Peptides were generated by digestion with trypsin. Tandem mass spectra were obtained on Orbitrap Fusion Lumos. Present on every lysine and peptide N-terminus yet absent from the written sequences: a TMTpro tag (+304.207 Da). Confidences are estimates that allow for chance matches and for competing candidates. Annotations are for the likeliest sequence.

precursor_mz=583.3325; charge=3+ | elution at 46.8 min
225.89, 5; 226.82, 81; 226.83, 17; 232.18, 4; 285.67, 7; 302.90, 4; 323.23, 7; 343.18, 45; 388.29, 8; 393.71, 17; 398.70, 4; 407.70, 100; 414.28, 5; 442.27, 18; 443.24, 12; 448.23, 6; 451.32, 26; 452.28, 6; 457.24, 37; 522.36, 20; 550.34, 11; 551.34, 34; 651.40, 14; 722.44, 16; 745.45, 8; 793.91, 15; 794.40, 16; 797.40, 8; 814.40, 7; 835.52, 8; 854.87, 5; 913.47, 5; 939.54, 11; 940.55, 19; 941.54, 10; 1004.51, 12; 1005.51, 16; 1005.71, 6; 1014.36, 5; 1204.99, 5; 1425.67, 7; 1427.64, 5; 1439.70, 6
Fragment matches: 407.70 -> b4++ | 343.18 -> b3++ | 457.24 -> b5++ | 451.32 -> y1+ | 522.36 -> y2+ | 442.27 -> b1+ | 722.44 -> y4+ | 651.40 -> y3+ | 835.52 -> y5+ | 285.67 -> b2++ | 814.40 -> b4+ | 448.23 -> b5-H2O++ | 913.47 -> b5+ | 414.28 -> a1+ | 398.70 -> b4-H2O++
Peptide matches:
- HQDEVLAEAK, probability 0.99
Elemental formula: C64[13C]14H128N16[15N]4O24; Theoretical neutral mass: 1746.9761 Da; Precursor error: -0.3 ppm; Matched intensity: 47%; Bonds covered: 9 of 9; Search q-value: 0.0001; Observed mass: 1746.976 Da